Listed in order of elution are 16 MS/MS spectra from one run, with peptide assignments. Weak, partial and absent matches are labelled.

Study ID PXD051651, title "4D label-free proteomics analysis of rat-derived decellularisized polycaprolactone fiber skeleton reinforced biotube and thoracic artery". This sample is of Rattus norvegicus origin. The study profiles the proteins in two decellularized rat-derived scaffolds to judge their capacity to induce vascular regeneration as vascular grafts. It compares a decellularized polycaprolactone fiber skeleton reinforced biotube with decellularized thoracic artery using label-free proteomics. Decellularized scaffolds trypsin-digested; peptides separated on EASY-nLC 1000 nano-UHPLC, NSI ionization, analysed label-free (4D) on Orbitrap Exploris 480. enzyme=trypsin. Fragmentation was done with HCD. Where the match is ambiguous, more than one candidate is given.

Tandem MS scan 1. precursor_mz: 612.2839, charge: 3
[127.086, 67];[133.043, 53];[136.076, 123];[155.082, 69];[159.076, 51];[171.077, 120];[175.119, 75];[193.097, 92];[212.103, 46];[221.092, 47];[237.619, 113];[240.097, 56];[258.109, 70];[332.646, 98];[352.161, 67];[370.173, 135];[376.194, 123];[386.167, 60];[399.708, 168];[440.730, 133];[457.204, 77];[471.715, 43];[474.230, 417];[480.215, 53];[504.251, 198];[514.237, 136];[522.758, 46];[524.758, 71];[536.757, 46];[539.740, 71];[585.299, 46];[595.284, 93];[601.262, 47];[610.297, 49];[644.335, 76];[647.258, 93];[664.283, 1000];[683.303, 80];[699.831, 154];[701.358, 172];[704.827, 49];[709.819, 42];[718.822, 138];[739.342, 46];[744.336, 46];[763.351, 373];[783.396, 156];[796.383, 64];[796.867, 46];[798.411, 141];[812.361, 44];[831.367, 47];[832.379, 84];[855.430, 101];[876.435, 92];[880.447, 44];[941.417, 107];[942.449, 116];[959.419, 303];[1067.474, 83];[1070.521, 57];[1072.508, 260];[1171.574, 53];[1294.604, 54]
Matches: {"GYELHGSSQLVC[+57.0215]QSNR": "fairly confident"}
Chemical formula: C75H119N25O27S | Explained intensity: 45% | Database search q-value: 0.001
Peak identities:
175.119	y1
376.194	y3
504.251	y4
664.283	y5
332.646	y5++
763.351	y6
876.435	y7
221.092	b2
744.336	b7
831.367	b8
959.419	b9
480.215	b9++
1072.508	b10
536.757	b10++
1171.574	b11
647.258	y5-NH3
941.417	b9-H2O
193.097	a2
133.043	imm C(cam)
136.076	imm Y

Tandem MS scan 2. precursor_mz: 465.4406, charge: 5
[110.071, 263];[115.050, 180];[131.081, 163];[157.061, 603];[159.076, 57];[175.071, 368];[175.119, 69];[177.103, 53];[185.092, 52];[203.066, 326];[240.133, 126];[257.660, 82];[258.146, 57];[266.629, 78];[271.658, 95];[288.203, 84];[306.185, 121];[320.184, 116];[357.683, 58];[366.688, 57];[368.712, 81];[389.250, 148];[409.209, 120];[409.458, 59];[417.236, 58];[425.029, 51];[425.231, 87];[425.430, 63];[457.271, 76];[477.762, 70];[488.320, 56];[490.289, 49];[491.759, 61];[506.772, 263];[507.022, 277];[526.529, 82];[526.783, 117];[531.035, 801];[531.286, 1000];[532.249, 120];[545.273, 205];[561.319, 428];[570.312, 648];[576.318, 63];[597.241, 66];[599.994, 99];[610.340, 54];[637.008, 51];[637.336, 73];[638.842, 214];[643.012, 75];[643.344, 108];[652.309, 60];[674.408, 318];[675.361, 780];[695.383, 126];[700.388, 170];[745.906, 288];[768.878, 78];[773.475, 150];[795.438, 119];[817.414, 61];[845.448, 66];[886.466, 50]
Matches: {"SDPPEAHVTLHPRPEGDVTLR": "confident"}
Chemical formula: C100H159N31O33 | Explained intensity: 39% | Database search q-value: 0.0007
Peak identities:
175.119	y1
288.203	y2
389.250	y3
488.320	y4
886.466	y8
570.312	y10++
638.842	y11++
695.383	y12++
745.906	y13++
795.438	y14++
576.318	y15+++
599.994	y16+++
643.012	y17+++
675.361	y18+++
425.029	y19^5
203.066	b2
643.344	y6-NH3
175.071	a2
532.249	PPEAH internal
652.309	PRPEGD internal
110.071	imm H
425.231	y19^5 iso1
425.430	y19^5 iso2

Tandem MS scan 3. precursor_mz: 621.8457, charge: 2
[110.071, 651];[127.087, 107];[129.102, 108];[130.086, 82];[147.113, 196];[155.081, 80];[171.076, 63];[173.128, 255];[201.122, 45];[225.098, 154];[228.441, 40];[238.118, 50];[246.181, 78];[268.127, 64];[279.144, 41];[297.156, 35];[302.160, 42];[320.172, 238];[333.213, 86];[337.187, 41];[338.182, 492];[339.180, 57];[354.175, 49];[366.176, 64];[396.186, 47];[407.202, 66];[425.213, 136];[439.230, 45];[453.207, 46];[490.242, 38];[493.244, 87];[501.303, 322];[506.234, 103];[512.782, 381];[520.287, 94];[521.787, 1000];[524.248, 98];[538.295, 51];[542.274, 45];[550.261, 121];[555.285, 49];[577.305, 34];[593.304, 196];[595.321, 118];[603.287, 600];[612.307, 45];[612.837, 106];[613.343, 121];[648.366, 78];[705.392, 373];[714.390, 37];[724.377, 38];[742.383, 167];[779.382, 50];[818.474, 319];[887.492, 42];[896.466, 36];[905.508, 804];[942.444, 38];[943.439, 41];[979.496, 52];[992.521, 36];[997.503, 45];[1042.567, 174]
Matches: {"SIHSLGFPASVK": "confident"}
Chemical formula: C57H91N15O16 | Explained intensity: 74% | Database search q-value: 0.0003 | Species: Rattus norvegicus
Peak identities:
147.113	y1
246.181	y2
333.213	y3
501.303	y5
648.366	y6
705.392	y7
818.474	y8
905.508	y9
1042.567	y10
521.787	y10++
201.122	b2
338.182	b3
425.213	b4
538.295	b5
595.321	b6
742.383	b7
997.503	b10
129.102	y1-H2O
130.086	y1-NH3
887.492	y9-H2O
512.782	y10-H2O++
320.172	b3-H2O
407.202	b4-H2O
520.287	b5-H2O
577.305	b6-H2O
724.377	b7-H2O
979.496	b10-H2O
173.128	a2
714.390	a7
612.837	prec-H2O++
225.098	HS internal
110.071	imm H
613.343	prec-H2O++ iso1

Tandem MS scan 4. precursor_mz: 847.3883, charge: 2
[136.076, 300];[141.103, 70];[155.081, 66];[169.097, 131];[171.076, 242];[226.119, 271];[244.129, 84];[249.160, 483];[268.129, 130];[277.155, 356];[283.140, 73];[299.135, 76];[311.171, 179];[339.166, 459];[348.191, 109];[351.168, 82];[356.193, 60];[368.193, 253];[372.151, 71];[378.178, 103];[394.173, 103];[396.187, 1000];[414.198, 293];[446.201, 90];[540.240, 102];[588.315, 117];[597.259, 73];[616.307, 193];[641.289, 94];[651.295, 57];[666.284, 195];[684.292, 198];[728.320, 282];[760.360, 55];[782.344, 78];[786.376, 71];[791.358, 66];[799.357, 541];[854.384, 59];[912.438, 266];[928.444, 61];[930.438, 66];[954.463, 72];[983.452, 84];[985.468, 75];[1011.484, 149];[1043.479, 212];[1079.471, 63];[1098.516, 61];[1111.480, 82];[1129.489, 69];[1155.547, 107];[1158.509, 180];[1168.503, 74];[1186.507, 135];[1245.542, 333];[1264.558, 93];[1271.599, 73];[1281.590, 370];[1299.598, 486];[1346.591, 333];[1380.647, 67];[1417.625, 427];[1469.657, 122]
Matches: {"YLATSDMLASSSEYR": "confident"}
Chemical formula: C72H112N18O27S | Explained intensity: 36% | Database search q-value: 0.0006
Peak identities:
641.289	y5
728.320	y6
799.357	y7
912.438	y8
1043.479	y9
1158.509	y10
1245.542	y11
1346.591	y12
1417.625	y13
277.155	b2
348.191	b3
651.295	b6
782.344	b7
249.160	a2
136.076	imm Y

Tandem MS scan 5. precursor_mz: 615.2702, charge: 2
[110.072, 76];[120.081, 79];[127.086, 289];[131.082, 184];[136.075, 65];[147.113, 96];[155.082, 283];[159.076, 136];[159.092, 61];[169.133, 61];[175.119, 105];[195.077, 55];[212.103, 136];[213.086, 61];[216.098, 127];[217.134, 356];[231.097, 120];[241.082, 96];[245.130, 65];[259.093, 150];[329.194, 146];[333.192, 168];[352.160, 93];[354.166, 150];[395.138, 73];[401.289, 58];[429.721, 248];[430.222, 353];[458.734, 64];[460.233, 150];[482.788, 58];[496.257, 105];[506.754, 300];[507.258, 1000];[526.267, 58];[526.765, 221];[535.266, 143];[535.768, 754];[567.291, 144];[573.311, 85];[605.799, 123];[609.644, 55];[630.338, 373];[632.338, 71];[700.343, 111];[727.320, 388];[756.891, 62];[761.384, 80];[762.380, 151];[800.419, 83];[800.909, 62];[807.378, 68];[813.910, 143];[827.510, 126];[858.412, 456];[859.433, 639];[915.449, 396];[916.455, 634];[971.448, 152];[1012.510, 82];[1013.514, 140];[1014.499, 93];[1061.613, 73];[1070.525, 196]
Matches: {"EELMC[+57.0215]AYWK": "fairly confident"}
Chemical formula: C55H80N12O16S2 | Explained intensity: 14% | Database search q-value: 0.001
Peak identities:
147.113	y1
333.192	y2
496.257	y3
567.291	y4
727.320	y5
971.448	y7
259.093	b2
241.082	b2-H2O
354.166	b3-H2O
231.097	a2
136.075	imm Y
159.092	imm W

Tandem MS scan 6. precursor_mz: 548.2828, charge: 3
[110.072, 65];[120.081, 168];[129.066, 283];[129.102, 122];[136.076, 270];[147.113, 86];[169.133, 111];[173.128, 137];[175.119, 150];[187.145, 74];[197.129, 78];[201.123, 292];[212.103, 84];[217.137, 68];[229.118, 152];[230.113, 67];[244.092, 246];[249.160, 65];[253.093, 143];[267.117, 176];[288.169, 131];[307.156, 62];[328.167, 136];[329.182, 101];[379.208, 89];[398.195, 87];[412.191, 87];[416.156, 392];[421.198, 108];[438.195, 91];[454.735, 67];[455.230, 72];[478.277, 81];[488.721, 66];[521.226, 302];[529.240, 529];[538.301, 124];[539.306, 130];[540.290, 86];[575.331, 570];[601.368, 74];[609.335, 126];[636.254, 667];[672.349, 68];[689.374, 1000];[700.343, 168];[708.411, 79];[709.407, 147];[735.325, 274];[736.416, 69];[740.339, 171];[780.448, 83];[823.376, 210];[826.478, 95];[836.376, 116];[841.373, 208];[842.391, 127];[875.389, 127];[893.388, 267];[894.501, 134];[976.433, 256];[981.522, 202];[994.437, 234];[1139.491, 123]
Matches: {"DHYIPNTINPVFGR": "confident"}
Chemical formula: C75H111N21O21 | Explained intensity: 39% | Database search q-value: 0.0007 | Species: Rattus norvegicus
Peak identities:
175.119	y1
379.208	y3
478.277	y4
575.331	y5
288.169	y5++
689.374	y6
253.093	b2
416.156	b3
529.240	b4
740.339	b6
421.198	b7++
672.349	y6-NH3
823.376	b7-H2O
412.191	b7-H2O++
329.182	NTI internal
110.072	imm H
120.081	imm F
136.076	imm Y

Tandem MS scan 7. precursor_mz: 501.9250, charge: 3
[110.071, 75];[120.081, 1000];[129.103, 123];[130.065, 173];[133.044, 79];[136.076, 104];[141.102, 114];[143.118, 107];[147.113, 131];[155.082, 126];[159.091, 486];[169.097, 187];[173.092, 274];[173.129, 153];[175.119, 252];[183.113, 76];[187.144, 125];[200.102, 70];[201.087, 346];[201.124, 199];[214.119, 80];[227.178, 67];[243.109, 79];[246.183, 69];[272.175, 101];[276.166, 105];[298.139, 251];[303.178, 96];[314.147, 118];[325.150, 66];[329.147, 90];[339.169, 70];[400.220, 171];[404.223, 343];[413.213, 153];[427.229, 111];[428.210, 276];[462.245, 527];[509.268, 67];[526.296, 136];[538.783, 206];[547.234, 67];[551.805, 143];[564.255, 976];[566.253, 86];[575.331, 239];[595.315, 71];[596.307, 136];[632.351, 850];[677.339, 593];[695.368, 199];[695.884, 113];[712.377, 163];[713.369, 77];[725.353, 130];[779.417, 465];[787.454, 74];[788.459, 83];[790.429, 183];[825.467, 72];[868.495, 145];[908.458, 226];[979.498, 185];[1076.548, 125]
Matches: {"AEAGVPAEFGIWTR": "confident"}
Chemical formula: C69H102N18O20 | Explained intensity: 52% | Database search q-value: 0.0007 | Species: Rattus norvegicus
Peak identities:
175.119	y1
276.166	y2
462.245	y3
575.331	y4
632.351	y5
779.417	y6
908.458	y7
979.498	y8
1076.548	y9
538.783	y9++
201.087	b2
329.147	b4
428.210	b5
596.307	b7
725.353	b8
173.092	a2
400.220	a5
141.102	PA-CO internal
169.097	PA internal
298.139	PAE internal
120.081	imm F
159.091	imm W

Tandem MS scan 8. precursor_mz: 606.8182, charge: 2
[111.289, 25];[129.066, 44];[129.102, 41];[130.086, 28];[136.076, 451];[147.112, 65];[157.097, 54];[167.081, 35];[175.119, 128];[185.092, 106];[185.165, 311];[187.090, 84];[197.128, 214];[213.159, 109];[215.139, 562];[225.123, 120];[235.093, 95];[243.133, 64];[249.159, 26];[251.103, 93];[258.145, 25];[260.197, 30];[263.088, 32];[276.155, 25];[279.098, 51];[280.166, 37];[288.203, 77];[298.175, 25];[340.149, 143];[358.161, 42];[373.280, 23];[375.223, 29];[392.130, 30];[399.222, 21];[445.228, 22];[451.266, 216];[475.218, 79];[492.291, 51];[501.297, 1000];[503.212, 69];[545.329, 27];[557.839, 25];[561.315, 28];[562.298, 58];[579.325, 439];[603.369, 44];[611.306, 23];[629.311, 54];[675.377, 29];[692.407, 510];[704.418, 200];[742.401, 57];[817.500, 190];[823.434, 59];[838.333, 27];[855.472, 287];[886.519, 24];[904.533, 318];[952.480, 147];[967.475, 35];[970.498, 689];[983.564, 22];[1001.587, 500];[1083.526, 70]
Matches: {"EIDYLQYLR": "confident"}
Chemical formula: C56H85N13O17 | Explained intensity: 49% | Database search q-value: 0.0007 | Species: Rattus norvegicus
Peak identities:
175.119	y1
288.203	y2
451.266	y3
579.325	y4
692.407	y5
855.472	y6
970.498	y7
243.133	b2
358.161	b3
561.315	y4-H2O
562.298	y4-NH3
675.377	y5-NH3
952.480	y7-H2O
225.123	b2-H2O
340.149	b3-H2O
503.212	b4-H2O
215.139	a2
251.103	DY-CO internal
279.098	DY internal
136.076	imm Y
Apparently also in the isolation window: MMEMFGLVEK (2+, m/z 607.78): y1 147.112, b2 263.088, y2 276.155, y3 375.223, b3 392.130, y5 545.329, y7 823.434, y9 1083.526

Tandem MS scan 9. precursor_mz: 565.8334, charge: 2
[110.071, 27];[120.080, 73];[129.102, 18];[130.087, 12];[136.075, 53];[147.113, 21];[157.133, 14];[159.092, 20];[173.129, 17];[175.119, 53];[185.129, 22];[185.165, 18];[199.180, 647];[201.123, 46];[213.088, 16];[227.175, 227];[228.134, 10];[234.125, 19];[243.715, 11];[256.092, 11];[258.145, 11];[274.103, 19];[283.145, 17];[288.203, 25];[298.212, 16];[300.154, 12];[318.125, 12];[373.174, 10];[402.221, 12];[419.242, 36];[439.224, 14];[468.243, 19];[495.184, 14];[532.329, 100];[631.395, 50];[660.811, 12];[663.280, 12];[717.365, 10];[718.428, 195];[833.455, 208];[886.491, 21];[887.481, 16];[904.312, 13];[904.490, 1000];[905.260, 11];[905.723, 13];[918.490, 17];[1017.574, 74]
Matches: {"LIADSVLMLR": "confident"}
Chemical formula: C50H91N13O14S | Explained intensity: 83% | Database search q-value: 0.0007 | Species: Rattus norvegicus
Peak identities:
175.119	y1
288.203	y2
419.242	y3
532.329	y4
631.395	y5
718.428	y6
833.455	y7
904.490	y8
1017.574	y9
227.175	b2
298.212	b3
402.221	y3-NH3
199.180	a2
157.133	IA-CO internal
185.129	IA internal
256.092	ADS-H2O internal
274.103	ADS internal
300.154	IAD internal
373.174	ADSV internal

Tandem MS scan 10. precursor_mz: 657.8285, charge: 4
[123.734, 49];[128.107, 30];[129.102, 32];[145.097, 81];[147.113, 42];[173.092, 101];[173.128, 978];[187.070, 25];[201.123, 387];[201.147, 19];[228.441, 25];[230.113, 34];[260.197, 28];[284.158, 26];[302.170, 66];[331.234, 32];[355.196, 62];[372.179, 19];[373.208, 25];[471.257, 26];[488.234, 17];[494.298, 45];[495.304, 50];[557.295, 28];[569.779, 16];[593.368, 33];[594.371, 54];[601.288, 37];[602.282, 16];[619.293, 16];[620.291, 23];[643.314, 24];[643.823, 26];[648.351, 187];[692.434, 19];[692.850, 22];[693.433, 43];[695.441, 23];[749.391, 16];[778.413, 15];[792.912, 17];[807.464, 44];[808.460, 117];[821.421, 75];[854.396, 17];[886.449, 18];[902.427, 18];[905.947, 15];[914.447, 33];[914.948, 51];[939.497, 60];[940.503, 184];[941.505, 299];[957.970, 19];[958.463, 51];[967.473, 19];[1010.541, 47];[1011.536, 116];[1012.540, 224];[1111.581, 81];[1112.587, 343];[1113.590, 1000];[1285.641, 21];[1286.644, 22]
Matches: {"TQLEEISGEGSLVFHVENFDHLK": "fairly confident"}
Chemical formula: C117H178N30O39 | Explained intensity: 9% | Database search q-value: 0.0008 | Species: Rattus norvegicus
Peak identities:
147.113	y1
260.197	y2
902.427	y7
569.779	y9++
1285.641	y10
643.314	y10++
692.850	y11++
749.391	y12++
792.912	y13++
821.421	y14++
914.447	y16++
957.970	y17++
230.113	b2
601.288	b5
129.102	y1-H2O
905.947	y16-NH3++
914.948	y16++ iso1
1286.644	y10 iso1

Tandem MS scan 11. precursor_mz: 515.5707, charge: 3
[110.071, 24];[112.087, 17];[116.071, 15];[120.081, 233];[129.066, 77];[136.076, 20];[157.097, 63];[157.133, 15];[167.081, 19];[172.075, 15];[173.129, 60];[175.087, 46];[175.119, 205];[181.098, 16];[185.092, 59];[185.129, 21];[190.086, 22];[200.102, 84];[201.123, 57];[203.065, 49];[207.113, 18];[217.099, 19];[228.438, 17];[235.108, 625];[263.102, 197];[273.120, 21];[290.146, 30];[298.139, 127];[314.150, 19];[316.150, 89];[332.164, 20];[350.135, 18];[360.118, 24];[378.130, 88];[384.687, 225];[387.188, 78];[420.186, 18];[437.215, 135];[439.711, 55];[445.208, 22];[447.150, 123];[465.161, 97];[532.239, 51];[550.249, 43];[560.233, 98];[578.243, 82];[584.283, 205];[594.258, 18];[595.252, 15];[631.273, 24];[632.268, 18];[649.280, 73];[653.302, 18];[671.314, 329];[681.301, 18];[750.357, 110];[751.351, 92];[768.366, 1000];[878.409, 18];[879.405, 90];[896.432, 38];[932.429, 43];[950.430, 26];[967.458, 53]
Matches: {"DFDSLAQPSFFDR": "confident"}
Chemical formula: C70H97N17O23 | Explained intensity: 90% | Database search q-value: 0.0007 | Species: Rattus norvegicus
Peak identities:
175.119	y1
290.146	y2
437.215	y3
584.283	y4
671.314	y5
768.366	y6
384.687	y6++
896.432	y7
967.458	y8
263.102	b2
378.130	b3
465.161	b4
578.243	b5
649.280	b6
273.120	y2-NH3
420.186	y3-NH3
653.302	y5-H2O
750.357	y6-H2O
878.409	y7-H2O
879.405	y7-NH3
439.711	y7-H2O++
950.430	y8-NH3
360.118	b3-H2O
447.150	b4-H2O
560.233	b5-H2O
631.273	b6-H2O
235.108	a2
350.135	a3
550.249	a5
157.097	PS-CO internal
157.133	LA-CO internal
167.081	PS-H2O internal
173.129	SL-CO internal
185.092	PS internal
185.129	LA internal
200.102	AQ internal
201.123	SL internal
203.065	DS internal
298.139	DSL-H2O internal
316.150	DSL internal
387.188	DSLA internal
594.258	PSFFD internal
112.087	imm R-NH3
120.081	imm F

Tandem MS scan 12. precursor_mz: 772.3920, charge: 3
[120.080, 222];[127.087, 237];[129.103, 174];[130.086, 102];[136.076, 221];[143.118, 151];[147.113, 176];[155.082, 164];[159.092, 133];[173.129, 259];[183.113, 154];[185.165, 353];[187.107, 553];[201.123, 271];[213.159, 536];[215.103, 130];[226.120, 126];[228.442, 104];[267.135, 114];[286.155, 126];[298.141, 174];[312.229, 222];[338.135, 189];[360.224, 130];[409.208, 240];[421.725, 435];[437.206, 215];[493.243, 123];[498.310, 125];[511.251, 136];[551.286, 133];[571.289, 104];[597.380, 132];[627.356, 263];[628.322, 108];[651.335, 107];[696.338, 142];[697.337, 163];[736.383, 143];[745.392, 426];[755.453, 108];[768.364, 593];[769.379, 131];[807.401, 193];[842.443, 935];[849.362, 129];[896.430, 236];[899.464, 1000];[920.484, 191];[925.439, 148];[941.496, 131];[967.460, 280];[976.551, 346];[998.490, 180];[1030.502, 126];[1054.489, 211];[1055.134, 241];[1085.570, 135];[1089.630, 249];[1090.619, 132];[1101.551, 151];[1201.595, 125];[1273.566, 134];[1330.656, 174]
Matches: {"VLVWVTDGASSDSVGPPMQELK": "fairly confident"}
Chemical formula: C102H163N25O34S | Explained intensity: 35% | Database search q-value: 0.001 | Species: Rattus norvegicus
Peak identities:
147.113	y1
745.392	y6
842.443	y7
421.725	y7++
899.464	y8
1085.570	y10
213.159	b2
312.229	b3
498.310	b4
597.380	b5
129.103	y1-H2O
130.086	y1-NH3
185.165	a2
696.338	PPMQEL internal
159.092	imm W

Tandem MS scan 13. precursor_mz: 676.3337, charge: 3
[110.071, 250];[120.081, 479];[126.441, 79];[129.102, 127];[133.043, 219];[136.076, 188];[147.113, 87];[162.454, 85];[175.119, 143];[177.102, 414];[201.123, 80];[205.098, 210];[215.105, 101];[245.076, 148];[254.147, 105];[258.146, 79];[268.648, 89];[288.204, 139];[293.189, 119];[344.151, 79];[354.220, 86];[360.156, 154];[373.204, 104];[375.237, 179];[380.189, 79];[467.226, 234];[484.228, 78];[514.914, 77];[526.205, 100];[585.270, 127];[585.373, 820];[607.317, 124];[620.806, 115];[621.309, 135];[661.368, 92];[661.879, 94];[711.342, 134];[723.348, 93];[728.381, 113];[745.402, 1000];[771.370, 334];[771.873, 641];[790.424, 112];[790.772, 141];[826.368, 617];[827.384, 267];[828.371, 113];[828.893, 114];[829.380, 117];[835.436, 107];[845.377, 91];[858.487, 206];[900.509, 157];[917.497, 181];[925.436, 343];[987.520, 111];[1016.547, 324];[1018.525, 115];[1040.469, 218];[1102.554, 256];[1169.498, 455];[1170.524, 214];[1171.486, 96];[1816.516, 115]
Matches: {"HEISPFDVDEIC[+57.0215]PISLR": "confident"}
Chemical formula: C89H139N23O29S | Explained intensity: 59% | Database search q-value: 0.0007 | Species: Rattus norvegicus
Peak identities:
175.119	y1
288.204	y2
375.237	y3
585.373	y5
293.189	y5++
745.402	y6
373.204	y6++
858.487	y7
987.520	y8
1102.554	y9
380.189	b3
467.226	b4
711.342	b6
826.368	b7
925.436	b8
1040.469	b9
1169.498	b10
585.270	b10++
728.381	y6-NH3
723.348	y12-H2O++
771.873	y13-H2O++
201.123	IS internal
245.076	DE internal
360.156	PFD internal
110.071	imm H
120.081	imm F
133.043	imm C(cam)

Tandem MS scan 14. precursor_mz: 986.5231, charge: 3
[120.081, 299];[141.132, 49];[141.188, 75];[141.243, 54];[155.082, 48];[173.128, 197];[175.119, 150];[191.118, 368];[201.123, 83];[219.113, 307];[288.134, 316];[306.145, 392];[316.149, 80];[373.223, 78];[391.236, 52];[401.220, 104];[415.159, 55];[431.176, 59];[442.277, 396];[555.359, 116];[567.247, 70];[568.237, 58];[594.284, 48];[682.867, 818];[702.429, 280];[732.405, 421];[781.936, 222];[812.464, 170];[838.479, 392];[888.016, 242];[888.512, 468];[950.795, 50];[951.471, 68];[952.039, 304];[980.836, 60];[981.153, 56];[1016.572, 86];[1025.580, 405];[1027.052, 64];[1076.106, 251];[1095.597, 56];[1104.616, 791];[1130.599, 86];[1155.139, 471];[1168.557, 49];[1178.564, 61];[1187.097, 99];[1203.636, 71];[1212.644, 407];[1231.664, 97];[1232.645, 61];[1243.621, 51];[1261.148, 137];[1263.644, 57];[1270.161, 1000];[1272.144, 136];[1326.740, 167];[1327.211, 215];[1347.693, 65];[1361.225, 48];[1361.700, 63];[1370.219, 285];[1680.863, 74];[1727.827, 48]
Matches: {"AFSIDDTGTFQVLVVPSRPDQVPALER": "fairly confident"}
Chemical formula: C132H209N35O42 | Explained intensity: 78% | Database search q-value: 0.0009 | Species: Rattus norvegicus
Peak identities:
175.119	y1
812.464	y7
682.867	y12++
732.405	y13++
781.936	y14++
838.479	y15++
888.016	y16++
952.039	y17++
1025.580	y18++
1076.106	y19++
1104.616	y20++
1155.139	y21++
1212.644	y22++
1270.161	y23++
1370.219	y25++
219.113	b2
306.145	b3
1187.097	b22++
1347.693	y12-NH3
1016.572	y18-H2O++
1095.597	y20-H2O++
1203.636	y22-H2O++
1261.148	y23-H2O++
1361.225	y25-H2O++
1361.700	y25-NH3++
288.134	b3-H2O
401.220	b4-H2O
191.118	a2
980.836	prec-NH3+++
173.128	SI-CO internal
201.123	SI internal
316.149	SID internal
431.176	SIDD internal
120.081	imm F
888.512	y16++ iso1

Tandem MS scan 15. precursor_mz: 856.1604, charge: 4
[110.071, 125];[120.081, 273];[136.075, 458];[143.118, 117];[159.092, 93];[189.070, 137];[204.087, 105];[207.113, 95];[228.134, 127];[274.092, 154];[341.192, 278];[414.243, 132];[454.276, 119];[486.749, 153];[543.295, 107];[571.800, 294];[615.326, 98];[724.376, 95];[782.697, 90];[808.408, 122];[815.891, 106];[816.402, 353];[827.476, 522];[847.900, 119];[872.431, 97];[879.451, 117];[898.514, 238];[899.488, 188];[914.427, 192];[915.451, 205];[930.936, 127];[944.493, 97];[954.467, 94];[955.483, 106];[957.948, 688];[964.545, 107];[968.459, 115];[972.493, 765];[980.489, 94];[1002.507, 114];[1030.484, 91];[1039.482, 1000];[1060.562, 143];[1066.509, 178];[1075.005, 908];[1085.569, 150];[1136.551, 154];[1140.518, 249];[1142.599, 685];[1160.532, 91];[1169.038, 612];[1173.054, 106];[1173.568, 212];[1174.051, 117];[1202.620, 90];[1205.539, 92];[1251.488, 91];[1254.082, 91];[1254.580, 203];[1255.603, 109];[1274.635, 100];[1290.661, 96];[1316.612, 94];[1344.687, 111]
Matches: {"WPLAFGSGVGLGMAYSNC[+57.0215]QHDFQAPYLLHGK": "leaning", "PWLAFGSGVGLGMAYSNC[+57.0215]QHDFQAPYLLHGK": "doubtful"}
Peak identities for the leading candidate:
341.192	y3
454.276	y4
827.476	y7
414.243	y7++
898.514	y8
914.427	y15++
957.948	y16++
1039.482	y17++
1075.005	y18++
1140.518	y19++
1169.038	y20++
1254.082	y22++
615.326	b5
816.402	b8
972.493	b10
1085.569	b11
1142.599	b12
1344.687	b14
1030.484	y17-H2O++
944.493	a10
189.070	GM internal
228.134	GLG internal
110.071	imm H
120.081	imm F
136.075	imm Y
159.092	imm W
1254.580	y22++ iso1

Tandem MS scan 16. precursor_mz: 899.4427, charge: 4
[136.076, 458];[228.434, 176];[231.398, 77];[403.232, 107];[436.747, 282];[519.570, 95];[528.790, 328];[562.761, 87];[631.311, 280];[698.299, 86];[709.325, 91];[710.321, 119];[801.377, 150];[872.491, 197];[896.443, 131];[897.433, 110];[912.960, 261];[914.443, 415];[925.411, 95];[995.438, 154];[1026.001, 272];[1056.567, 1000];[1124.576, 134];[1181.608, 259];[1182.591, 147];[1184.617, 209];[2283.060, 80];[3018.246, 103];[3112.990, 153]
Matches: {"EGSLGDELLPLGYAEPEPQEGASAGAPSPTLDLASR": "fairly confident"}
Chemical formula: C155H244N40O58 | Explained intensity: 72% | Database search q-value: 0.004 | Species: Rattus norvegicus
Peak identities:
872.491	y8
436.747	y8++
1056.567	y10
528.790	y10++
1184.617	y12
912.960	y19++
1026.001	y21++
801.377	b8
914.443	b9
1124.576	b11
1181.608	b12
896.443	b9-H2O
631.311	PLGYAE internal
136.076	imm Y